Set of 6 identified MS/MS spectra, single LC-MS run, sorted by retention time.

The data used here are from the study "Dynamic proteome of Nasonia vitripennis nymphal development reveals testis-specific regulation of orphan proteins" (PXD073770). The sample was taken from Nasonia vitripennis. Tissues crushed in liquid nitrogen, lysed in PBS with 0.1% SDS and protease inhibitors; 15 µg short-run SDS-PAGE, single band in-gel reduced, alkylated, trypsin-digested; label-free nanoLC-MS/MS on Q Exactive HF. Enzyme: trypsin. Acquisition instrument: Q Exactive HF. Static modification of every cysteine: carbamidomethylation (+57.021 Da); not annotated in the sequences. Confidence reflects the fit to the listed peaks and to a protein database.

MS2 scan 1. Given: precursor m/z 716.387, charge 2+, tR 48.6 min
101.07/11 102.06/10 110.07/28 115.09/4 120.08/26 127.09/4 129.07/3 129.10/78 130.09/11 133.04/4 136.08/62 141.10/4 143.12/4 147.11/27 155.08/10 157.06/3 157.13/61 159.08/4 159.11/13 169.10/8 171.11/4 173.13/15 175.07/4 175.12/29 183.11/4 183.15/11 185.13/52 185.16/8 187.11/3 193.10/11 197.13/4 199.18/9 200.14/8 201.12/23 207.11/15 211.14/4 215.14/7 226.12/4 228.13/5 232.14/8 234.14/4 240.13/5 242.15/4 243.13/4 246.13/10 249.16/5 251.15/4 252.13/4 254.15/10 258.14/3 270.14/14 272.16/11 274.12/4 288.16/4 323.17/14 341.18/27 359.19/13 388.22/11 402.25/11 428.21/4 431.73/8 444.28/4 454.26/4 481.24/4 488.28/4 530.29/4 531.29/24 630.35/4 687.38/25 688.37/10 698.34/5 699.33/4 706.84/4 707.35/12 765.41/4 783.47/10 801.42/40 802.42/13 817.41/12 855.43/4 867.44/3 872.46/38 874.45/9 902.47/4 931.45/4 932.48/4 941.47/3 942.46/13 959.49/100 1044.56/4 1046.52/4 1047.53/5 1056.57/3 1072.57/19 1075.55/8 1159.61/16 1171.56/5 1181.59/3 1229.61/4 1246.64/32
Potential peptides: {"AISSLSANGVEINR at M+1": "99%"}
Share of listed intensity explained: 48%
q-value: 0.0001
Protein: Pre-mRNA-processing factor 6 (100120585, A0A7M7LM31)
Residues: 479-492
Order not shown by the fragments: A1-I2, G9-V10, I12-N13
Peak assignments:
mz,ion
175.12,y1 +R
402.25,y3 +IN
531.29,y4 +E
687.38,y6 +GV
872.46,y8 +AN
959.49,y9 +S
1072.57,y10 +L
1159.61,y11 +S
1246.64,y12 +S
185.13,b2 +AI
272.16,b3 +S
359.19,b4 +S
630.35,b7 +LSA
855.43,y8-NH3
941.47,y9-H2O
942.46,y9-NH3
1229.61,y12-NH3
254.15,b3-H2O
341.18,b4-H2O
454.26,b5-H2O
157.13,a2
157.06,int SS-H2O
159.08,int SA
173.13,int IS-CO
175.07,int SS
183.11,int IS-H2O
200.14,int IN-CO
201.12,int IS
215.14,int EI-CO
228.13,int IN
243.13,int EI
270.14,int ISS-H2O
288.16,int ISS
102.06,imm E

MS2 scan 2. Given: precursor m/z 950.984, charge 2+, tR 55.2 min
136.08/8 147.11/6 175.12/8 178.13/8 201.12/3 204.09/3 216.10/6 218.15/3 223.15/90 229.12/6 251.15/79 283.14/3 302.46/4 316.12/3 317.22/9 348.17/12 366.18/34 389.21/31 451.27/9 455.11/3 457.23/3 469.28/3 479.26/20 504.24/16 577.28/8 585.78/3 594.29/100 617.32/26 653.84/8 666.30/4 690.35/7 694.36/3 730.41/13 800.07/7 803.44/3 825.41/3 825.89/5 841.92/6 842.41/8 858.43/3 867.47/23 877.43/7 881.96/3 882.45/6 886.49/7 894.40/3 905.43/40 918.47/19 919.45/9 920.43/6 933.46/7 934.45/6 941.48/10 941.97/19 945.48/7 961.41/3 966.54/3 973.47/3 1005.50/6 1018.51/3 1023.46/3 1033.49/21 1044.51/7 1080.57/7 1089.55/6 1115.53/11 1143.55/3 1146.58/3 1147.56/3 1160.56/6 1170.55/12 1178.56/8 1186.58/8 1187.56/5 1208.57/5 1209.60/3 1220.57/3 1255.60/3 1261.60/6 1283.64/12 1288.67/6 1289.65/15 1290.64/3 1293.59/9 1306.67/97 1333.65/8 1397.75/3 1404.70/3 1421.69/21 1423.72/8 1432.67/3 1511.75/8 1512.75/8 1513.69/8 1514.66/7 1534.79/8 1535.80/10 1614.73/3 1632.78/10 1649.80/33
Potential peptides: {"HIDIDPENVHILDGNAK at M+1": "99%"}
Share of listed intensity explained: 71%
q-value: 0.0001
Protein: Glucosamine-6-phosphate isomerase (100115436, A0A7M7GHZ8)
Residues: 96-112
Order not shown by the fragments: G14-N15
Peak assignments:
mz,ion
147.11,y1 +K
218.15,y2 +A
389.21,y4 +GN
504.24,y5 +D
617.32,y6 +L
730.41,y7 +I
867.47,y8 +H
966.54,y9 +V
1080.57,y10 +N
1209.60,y11 +E
1306.67,y12 +P
653.84,y12²⁺
1421.69,y13 +D
1534.79,y14 +I
1649.80,y15 +D
825.41,y15²⁺
881.96,y16²⁺ +I
251.15,b2 +HI
366.18,b3 +D
479.26,b4 +I
594.29,b5 +D
1033.49,b9
1170.55,b10 +H
585.78,b10²⁺
1283.64,b11 +I
1511.75,b13 +LD
841.92,b15²⁺ +GN
877.43,b16²⁺ +A
201.12,y2-NH3
1288.67,y12-H2O
1289.65,y12-NH3
1404.70,y13-NH3
1632.78,y15-NH3
348.17,b3-H2O
577.28,b10-NH3²⁺
690.35,b12-NH3²⁺
223.15,a2
451.27,a4
1005.50,a9
941.48,parent-H2O²⁺
941.97,parent-NH3²⁺
229.12,int ID
457.23,int IDID
1512.75,b13 M+1
1535.80,y14 M+1

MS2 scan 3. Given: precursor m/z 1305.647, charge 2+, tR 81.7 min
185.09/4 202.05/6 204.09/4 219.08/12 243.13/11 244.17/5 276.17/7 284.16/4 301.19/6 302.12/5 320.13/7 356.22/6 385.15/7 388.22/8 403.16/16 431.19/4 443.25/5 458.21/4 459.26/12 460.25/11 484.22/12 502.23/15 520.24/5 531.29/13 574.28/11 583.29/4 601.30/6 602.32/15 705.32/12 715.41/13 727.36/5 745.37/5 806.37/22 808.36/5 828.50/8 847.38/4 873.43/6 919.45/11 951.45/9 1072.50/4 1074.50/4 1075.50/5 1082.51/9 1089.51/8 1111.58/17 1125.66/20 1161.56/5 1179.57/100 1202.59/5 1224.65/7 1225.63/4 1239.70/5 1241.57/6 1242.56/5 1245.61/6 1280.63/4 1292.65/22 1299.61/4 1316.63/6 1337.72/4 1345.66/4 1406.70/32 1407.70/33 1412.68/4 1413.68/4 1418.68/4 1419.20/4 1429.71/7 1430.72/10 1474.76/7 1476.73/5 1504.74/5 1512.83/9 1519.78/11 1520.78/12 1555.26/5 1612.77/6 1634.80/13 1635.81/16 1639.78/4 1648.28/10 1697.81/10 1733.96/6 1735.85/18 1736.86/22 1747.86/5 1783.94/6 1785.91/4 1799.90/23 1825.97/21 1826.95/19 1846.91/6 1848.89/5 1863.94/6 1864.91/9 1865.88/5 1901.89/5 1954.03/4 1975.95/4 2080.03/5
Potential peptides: {"IELSSSQQTDINLPYLTMDASGPK at M+2": "99%"}
Share of listed intensity explained: 51%
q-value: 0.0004
Protein: Heat shock 70 kDa protein cognate 5 (A0A7M7LL53)
Residues: 322-345
Order not shown by the fragments: I1-E2, S5-Q7, P23-K24
Peak assignments:
mz,ion
244.17,y2 +PK
301.19,y3 +G
388.22,y4 +S
459.26,y5 +A
574.28,y6 +D
705.32,y7 +M
806.37,y8 +T
919.45,y9 +L
1082.51,y10 +Y
1179.57,y11 +P
1292.65,y12 +L
1406.70,y13 +N
1519.78,y14 +I
1634.80,y15 +D
1735.85,y16 +T
1863.94,y17 +Q
243.13,b2 +IE
356.22,b3 +L
443.25,b4 +S
745.37,b7 +SSQ
873.43,b8 +Q
1089.51,b10 +TD
1202.59,b11 +I
1316.63,b12 +N
1429.71,b13 +L
284.16,y3-NH3
1161.56,y11-H2O
1846.91,y17-NH3
727.36,b7-H2O
1299.61,b12-NH3
1412.68,b13-NH3
1785.91,b16-NH3
1407.70,y13 M+1
1413.68,b13-NH3 M+1
1430.72,b13 M+1
1520.78,y14 M+1
1635.81,y15 M+1
1736.86,y16 M+1

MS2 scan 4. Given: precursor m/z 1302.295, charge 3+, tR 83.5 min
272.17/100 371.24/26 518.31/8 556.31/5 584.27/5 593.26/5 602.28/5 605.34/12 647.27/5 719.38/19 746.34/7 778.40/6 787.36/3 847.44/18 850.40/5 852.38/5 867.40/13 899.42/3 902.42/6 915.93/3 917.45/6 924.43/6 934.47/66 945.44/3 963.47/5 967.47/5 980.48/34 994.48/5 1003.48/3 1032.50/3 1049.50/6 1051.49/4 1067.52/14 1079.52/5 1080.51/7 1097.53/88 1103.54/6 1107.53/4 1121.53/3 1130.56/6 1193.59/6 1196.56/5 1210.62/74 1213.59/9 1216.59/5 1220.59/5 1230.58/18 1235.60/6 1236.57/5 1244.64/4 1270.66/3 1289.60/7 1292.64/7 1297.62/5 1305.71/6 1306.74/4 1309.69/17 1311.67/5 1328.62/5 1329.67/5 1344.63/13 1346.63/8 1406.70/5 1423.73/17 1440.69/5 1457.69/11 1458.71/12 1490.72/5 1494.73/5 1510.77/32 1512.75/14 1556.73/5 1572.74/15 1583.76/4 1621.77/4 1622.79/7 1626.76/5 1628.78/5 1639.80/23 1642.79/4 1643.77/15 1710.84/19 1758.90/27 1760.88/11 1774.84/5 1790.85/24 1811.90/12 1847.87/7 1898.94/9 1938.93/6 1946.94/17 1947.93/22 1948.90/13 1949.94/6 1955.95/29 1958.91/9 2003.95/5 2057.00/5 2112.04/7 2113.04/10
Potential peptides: {"KFSFNNEISYNLDAFGVGSTAESNVIYSQNSFVPR at M+3": "99%"}
Share of listed intensity explained: 74%
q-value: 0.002
Protein: Apolipophorins (100120378, A0A7M7G5E8)
Residues: 608-642
Order not shown by the fragments: K1-E7, P34-R35
Peak assignments:
mz,ion
272.17,y2 +PR
371.24,y3 +V
518.31,y4 +F
605.34,y5 +S
719.38,y6 +N
847.44,y7 +Q
934.47,y8 +S
1097.53,y9 +Y
1210.62,y10 +I
1309.69,y11 +V
1423.73,y12 +N
1510.77,y13 +S
1639.80,y14 +E
1710.84,y15 +A
1811.90,y16 +T
1898.94,y17 +S
1955.95,y18 +G
2112.04,y20 +GV
867.40,b7
980.48,b8 +I
1067.52,b9 +S
1230.58,b10 +Y
1344.63,b11 +N
1457.69,b12 +L
1572.74,b13 +D
1643.77,b14 +A
1790.85,b15 +F
1847.87,b16 +G
924.43,b16²⁺
1946.94,b17 +V
2003.95,b18 +G
1196.56,b22²⁺
1346.63,b25²⁺ +SNV
917.45,y8-NH3
1079.52,y9-H2O
1080.51,y9-NH3
1193.59,y10-NH3
1406.70,y12-NH3
1621.77,y14-H2O
1622.79,y14-NH3
1938.93,y18-NH3
1121.53,y21-NH3²⁺
1049.50,b9-H2O
1440.69,b12-NH3
1626.76,b14-NH3
915.93,b16-NH3²⁺
1947.93,b17 M+1
2113.04,y20 M+1

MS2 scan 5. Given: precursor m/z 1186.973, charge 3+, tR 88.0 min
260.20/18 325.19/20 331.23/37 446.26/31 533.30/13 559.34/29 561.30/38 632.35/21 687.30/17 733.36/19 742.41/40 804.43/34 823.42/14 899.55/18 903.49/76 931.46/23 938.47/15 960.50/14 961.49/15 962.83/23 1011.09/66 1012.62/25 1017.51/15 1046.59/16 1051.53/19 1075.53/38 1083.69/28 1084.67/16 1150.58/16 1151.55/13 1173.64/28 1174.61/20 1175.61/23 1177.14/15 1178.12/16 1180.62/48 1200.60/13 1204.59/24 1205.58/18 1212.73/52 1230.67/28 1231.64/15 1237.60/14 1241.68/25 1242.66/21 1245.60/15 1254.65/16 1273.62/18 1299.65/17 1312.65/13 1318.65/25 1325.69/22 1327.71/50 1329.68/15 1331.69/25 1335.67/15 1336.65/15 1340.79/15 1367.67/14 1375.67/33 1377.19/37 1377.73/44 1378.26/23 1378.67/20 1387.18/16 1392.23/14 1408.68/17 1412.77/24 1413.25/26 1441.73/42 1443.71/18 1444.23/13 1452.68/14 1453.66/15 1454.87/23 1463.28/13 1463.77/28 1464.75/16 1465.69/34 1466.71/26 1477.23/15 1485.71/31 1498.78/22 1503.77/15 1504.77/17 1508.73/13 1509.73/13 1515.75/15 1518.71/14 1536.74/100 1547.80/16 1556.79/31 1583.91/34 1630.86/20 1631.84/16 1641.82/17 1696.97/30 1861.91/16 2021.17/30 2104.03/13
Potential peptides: {"KFGLDATAVGDEGGFAPNILENKEALNLILDAIK at M+2": "99%"}
Share of listed intensity explained: 50%
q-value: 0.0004
Order not shown by the fragments: K1-D5, P17-I19, A25-L26, N27-I29, I33-K34
Peak assignments:
mz,ion
260.20,y2 +IK
331.23,y3 +A
446.26,y4 +D
559.34,y5 +L
899.55,y8 +NLI
1083.69,y10 +AL
1212.73,y11 +E
1340.79,y12 +K
1454.87,y13 +N
1583.91,y14 +E
1696.97,y15 +L
2021.17,y18 +PNI
1011.09,y18²⁺
1046.59,y19²⁺ +A
1177.14,y22²⁺ +GGF
1241.68,y23²⁺ +E
1327.71,y25²⁺ +GD
1412.77,y27²⁺ +AV
1463.28,y28²⁺ +T
1498.78,y29²⁺ +A
561.30,b5
632.35,b6 +A
804.43,b8 +TA
903.49,b9 +V
960.50,b10 +G
1075.53,b11 +D
1204.59,b12 +E
1318.65,b14 +GG
1465.69,b15 +F
733.36,b15²⁺
1536.74,b16 +A
1237.60,b24²⁺
1329.68,b26²⁺ +AL
1518.71,b16-H2O
1547.80,b30-NH3²⁺
533.30,a5
1508.73,a16
1180.62,parent-NH3³⁺
325.19,int PNI
1463.77,y28²⁺ M+1
1509.73,a16 M+1

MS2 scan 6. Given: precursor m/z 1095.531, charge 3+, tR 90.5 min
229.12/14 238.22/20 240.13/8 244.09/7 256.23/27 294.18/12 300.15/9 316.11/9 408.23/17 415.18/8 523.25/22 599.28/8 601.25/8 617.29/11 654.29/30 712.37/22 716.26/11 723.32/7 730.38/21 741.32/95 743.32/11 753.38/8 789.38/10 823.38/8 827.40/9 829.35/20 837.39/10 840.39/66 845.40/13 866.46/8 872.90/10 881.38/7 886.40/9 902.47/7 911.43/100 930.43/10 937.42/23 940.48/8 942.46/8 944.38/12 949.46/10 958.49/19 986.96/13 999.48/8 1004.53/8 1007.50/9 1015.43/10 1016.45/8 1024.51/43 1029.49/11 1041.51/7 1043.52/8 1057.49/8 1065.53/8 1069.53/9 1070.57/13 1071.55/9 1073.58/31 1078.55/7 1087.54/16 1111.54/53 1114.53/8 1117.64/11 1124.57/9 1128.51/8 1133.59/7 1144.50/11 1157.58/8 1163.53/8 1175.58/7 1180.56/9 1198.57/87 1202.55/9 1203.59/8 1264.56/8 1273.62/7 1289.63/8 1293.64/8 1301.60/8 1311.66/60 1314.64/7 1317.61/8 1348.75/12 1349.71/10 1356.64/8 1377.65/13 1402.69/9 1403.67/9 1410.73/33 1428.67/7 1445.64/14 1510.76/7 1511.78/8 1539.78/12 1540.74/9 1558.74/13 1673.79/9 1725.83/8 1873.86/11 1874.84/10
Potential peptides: {"EKMDLIDLEDDQIDAEVLSSLAVSMDNFK at M+1": "99%"}
Share of listed intensity explained: 66%
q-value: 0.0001
Protein: vesicle-fusing ATPase (A0A7M7G6V3)
Residues: 423-451
Order not shown by the fragments: E1-L5, F28-K29
Peak assignments:
mz,ion
294.18,y2 +FK
408.23,y3 +N
523.25,y4 +D
654.29,y5 +M
741.32,y6 +S
840.39,y7 +V
911.43,y8 +A
1024.51,y9 +L
1111.54,y10 +S
1198.57,y11 +S
1311.66,y12 +L
1410.73,y13 +V
1539.78,y14 +E
1725.83,y16 +DA
1041.51,y19²⁺ +DQI
1163.53,y21²⁺ +ED
617.29,b5
730.38,b6 +I
845.40,b7 +D
958.49,b8 +L
1087.54,b9 +E
1202.55,b10 +D
1317.61,b11 +D
1445.64,b12 +Q
723.32,b12²⁺
1558.74,b13 +I
1673.79,b14 +D
837.39,b14²⁺
872.90,b15²⁺ +A
1873.86,b16 +E
937.42,b16²⁺
986.96,b17²⁺ +V
1043.52,b18²⁺ +L
1007.50,y9-NH3
1180.56,y11-H2O
1293.64,y12-H2O
240.13,b2-H2O
244.09,b4-NH3²⁺
599.28,b5-H2O
712.37,b6-H2O
827.40,b7-H2O
940.48,b8-H2O
1069.53,b9-H2O
1540.74,b13-H2O
229.12,int DL
300.15,int IDA
316.11,int DAE
415.18,int DAEV